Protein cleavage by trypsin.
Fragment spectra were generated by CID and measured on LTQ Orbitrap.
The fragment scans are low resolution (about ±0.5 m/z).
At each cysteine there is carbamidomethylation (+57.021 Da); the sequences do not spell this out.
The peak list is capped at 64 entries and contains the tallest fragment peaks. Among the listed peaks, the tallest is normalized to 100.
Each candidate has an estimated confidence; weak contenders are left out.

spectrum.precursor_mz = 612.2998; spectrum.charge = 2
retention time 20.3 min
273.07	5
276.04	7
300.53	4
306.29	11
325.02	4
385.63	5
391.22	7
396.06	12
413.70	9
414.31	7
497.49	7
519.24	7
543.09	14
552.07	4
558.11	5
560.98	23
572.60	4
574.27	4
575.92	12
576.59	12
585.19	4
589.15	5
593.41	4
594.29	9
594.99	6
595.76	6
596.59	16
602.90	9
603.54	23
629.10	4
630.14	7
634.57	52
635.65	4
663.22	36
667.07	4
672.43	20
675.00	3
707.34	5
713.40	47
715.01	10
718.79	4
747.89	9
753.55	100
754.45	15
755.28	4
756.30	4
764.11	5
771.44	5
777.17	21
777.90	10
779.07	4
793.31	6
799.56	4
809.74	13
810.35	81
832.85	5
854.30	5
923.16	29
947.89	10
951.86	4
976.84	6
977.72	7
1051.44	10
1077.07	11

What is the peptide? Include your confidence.
ATGALFSGQDEK - almost certain, 99%

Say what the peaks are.
  276.04 y2
  391.22 y3
  519.24 y4
  575.92 y5
  663.22 y6
  810.35 y7
  923.16 y8
  1051.44 y10
  576.59 y11²⁺
  560.98 b6
  1077.07 b11
  558.11 y5-H2O
  396.06 b5-H2O
  543.09 b6-H2O
  630.14 b7-H2O
  273.07 a4
  602.90 precursor-H2O²⁺

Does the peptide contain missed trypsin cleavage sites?
Zero missed sites.

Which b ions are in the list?
b6 and b11.